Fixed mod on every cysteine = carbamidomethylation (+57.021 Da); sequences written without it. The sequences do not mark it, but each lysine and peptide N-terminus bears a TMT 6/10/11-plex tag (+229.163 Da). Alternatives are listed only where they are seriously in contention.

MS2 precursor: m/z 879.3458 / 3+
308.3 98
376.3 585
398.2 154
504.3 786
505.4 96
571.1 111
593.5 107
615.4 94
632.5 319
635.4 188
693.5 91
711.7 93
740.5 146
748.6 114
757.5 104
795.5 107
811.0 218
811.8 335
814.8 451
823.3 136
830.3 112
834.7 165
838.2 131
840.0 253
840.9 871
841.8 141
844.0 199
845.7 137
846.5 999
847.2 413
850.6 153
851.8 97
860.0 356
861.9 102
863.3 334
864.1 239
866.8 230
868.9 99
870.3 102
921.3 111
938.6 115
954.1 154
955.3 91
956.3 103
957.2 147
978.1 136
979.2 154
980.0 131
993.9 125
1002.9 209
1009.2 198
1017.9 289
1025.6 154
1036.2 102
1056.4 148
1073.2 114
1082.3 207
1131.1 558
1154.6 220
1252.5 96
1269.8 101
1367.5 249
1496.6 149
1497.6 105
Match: SLDS[+79.9663]DES[+79.9663]EDEDDDYQQK
Confidence: weak, 45%
Other contenders: S[+79.9663]LDS[+79.9663]DESEDEDDDYQQK [weak, 40%]; S[+79.9663]LDSDES[+79.9663]EDEDDDYQQK [very weak, 10%]
From protein: 28 kDa heat- and acid-stable phosphoprotein (Pdap1, Q3UHX2)
Position in protein: 57-73
What each peak is (best match):
ion	m/z
y1	376.3
y2	504.3
y3	632.5
y4	795.5
y6	1025.6
y7²⁺	571.1
y11²⁺	840.9
b6	956.3
b8	1252.5
b9	1367.5
b10	1496.6
b13²⁺	921.3
b14²⁺	1002.9
b16²⁺	1131.1
y3-NH3	615.4
b8-H3PO4	1154.6
b12-H3PO4²⁺	814.8
b14-H2O²⁺	993.9
b15-H3PO4²⁺	1017.9
b16-H3PO4²⁺	1082.3
y8²⁺ or b9-H3PO4²⁺	635.4
y10-H2O²⁺ or b10²⁺	748.6
y10²⁺ or b11-H3PO4²⁺	757.5
b14-H3PO4²⁺ or y13-H2O²⁺	954.1
p-H3PO4³⁺	846.5
y2 13C	505.4
b10 13C	1497.6

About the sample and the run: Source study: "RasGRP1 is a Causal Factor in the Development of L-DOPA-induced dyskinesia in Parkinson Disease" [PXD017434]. Sampled organism(s): Mus musculus. The study asks how striatal RasGRP1 contributes to L-DOPA-induced dyskinesia in a 6-hydroxydopamine lesioned mouse model of Parkinson disease. Striatum from wild type and RasGRP1 knockout mice treated with L-DOPA was analysed by TMT-labelled phosphoproteomics, with both genotypes multiplexed in each plex. Striatum lysed in RIPA, acetone precipitated, reduced/alkylated, trypsin digested, TMT labelled and pooled; phosphopeptides enriched with Fe-NTA; nanoLC on PepMap C18 (240 min gradient), Orbitrap Fusion SPS-MS3. Recorded for this sample: material: striatum; treatment: L-DOPA; extract: phosphopeptide enrichment (Fe-NTA). Peptides were produced with trypsin as the protease. Fragment spectra were generated by CID and measured on Orbitrap Fusion. Fragments were measured at unit resolution, so match them within 0.5 m/z.